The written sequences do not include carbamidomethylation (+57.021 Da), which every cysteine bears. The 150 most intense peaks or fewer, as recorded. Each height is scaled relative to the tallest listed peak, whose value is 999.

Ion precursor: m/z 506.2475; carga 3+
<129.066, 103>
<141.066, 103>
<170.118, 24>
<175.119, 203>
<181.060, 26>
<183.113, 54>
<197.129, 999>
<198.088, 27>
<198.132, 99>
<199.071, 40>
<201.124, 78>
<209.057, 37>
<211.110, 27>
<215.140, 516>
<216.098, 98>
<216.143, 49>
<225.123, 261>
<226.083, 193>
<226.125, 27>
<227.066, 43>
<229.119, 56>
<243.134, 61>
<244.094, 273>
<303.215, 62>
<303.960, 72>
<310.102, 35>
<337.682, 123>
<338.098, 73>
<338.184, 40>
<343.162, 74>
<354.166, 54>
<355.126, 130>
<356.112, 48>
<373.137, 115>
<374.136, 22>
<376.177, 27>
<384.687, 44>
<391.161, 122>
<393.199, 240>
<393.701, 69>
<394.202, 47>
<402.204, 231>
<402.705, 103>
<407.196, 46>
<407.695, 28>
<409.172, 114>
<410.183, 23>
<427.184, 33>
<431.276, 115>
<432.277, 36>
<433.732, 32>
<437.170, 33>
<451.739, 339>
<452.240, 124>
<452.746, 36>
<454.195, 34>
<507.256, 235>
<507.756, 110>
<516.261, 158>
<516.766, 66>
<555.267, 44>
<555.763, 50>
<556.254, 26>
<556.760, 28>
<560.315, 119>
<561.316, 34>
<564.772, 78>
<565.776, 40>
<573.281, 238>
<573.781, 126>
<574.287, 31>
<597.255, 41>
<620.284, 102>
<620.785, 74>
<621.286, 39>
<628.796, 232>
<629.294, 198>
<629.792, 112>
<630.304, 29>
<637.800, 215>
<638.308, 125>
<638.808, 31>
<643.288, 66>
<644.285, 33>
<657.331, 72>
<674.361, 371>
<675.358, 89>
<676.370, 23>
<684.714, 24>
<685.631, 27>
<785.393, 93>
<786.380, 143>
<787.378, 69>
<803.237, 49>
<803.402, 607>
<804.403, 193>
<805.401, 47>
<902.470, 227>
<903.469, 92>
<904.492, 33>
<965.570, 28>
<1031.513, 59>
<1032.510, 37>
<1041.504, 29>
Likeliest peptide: ELENEVENEQKR [confident, 99%]
Chemical formula: C61H101N19O26
Calculated mass: 1515.7165 Da
Share of listed intensity explained: 68%
Neutral mass: 1515.721 Da
Order not shown by the fragments: E1-L2
Assigned peaks: 175.119 y1, 201.124 internal EV-CO, 211.110 internal EV-H2O, 215.140 a2, 216.098 internal EN-CO, 216.143 a2 isotope, 225.123 b2-H2O, 226.083 internal EN-H2O, 226.125 b2-H2O isotope, 229.119 internal EV, 243.134 b2, 244.094 internal EN, 303.215 y2, 337.682 y5++, 338.184 y5++ isotope, 343.162 internal NEV, 354.166 b3-H2O, 355.126 internal ENE-H2O, 373.137 internal ENE, 393.199 y6-H2O++, 393.701 y6-H2O++ isotope, 394.202 y6-H2O++ 2nd isotope, 402.204 y6++, 402.705 y6++ isotope, 431.276 y3, 432.277 y3 isotope, 451.739 y7++, 452.240 y7++ isotope, 452.746 y7++ 2nd isotope, 516.261 y8++, 516.766 y8++ isotope, 560.315 y4, 561.316 y4 isotope, 564.772 y9-NH3++, 573.281 y9++, 573.781 y9++ isotope, 574.287 y9++ 2nd isotope, 597.255 b5-H2O, 628.796 y10-H2O++, 629.294 y10-H2O++ isotope, 629.792 y10-H2O++ 2nd isotope, 637.800 y10++, 657.331 y5-NH3, 674.361 y5, 675.358 y5 isotope, 785.393 y6-H2O, 786.380 y6-NH3, 787.378 y6-NH3 isotope, 803.402 y6, 804.403 y6 isotope, 805.401 y6 2nd isotope, 902.470 y7, 903.469 y7 isotope, 1031.513 y8, 1032.510 y8 isotope

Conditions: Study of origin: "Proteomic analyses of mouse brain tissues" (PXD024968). The sample is from Mus musculus. Cleaved with trypsin. How were the spectra acquired? On Q Exactive HF, using HCD.